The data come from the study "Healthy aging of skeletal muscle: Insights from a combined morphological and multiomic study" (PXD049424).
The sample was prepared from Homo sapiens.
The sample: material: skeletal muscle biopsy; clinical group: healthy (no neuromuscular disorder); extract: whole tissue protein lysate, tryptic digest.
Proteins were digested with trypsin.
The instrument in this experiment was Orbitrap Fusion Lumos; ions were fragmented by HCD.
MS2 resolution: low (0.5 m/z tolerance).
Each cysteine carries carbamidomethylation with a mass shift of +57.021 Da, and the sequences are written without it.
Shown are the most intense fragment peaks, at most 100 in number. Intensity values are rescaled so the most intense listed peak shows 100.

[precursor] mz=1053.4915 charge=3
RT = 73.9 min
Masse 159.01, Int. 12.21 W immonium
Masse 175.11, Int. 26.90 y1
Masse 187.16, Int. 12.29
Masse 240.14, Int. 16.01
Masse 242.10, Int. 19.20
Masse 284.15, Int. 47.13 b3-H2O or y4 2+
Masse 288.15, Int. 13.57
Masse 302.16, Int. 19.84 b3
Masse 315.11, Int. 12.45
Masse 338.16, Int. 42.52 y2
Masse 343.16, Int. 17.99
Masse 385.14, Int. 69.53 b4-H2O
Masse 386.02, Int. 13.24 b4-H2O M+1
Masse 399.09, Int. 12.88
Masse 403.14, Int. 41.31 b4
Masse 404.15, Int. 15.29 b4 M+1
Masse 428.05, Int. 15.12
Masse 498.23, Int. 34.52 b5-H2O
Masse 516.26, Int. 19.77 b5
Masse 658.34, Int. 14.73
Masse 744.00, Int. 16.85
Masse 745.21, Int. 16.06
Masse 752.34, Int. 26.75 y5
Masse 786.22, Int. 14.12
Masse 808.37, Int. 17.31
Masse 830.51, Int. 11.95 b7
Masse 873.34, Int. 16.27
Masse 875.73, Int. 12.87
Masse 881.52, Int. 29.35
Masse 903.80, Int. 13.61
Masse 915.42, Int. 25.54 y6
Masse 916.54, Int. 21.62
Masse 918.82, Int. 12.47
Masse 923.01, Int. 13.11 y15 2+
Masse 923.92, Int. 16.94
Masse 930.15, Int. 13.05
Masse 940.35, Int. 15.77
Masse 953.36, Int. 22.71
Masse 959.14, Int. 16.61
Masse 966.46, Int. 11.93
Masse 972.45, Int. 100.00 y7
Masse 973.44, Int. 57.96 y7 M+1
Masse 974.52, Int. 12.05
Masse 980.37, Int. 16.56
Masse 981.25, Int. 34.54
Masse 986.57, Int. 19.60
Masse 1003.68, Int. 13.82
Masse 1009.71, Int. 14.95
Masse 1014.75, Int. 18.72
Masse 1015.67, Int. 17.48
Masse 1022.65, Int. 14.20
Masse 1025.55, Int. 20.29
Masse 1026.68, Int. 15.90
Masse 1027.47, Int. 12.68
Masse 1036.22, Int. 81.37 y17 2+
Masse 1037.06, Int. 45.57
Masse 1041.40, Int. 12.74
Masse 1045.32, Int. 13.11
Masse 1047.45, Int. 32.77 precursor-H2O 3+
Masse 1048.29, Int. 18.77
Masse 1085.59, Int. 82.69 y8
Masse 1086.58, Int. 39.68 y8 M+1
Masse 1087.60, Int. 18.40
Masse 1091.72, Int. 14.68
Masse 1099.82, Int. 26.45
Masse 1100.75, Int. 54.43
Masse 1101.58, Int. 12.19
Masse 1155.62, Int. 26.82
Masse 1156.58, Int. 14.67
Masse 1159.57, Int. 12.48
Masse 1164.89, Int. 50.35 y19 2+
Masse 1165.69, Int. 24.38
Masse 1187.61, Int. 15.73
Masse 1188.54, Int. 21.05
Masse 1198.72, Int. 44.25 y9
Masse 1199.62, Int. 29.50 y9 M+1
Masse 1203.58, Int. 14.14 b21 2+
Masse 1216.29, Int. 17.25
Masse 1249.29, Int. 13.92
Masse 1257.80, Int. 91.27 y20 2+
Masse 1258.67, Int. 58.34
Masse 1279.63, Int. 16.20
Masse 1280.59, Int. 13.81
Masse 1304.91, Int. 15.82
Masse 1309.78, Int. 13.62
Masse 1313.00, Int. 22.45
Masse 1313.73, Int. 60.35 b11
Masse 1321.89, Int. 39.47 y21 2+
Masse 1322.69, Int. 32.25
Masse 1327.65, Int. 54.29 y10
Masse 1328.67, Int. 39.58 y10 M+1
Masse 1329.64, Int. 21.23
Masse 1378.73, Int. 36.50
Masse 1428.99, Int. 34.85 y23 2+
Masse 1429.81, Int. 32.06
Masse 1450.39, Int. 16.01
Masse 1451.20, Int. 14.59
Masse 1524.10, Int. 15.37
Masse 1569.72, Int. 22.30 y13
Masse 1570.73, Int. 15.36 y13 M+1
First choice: DSVTLQWEKPECDGGKEILGYWVEYR with an M+1 precursor (possible, 50%) / DSVTLQ[Deamidated]WEKPECDGGKEILGYWVEYR (unlikely, 15%) / other (unlikely, 35%)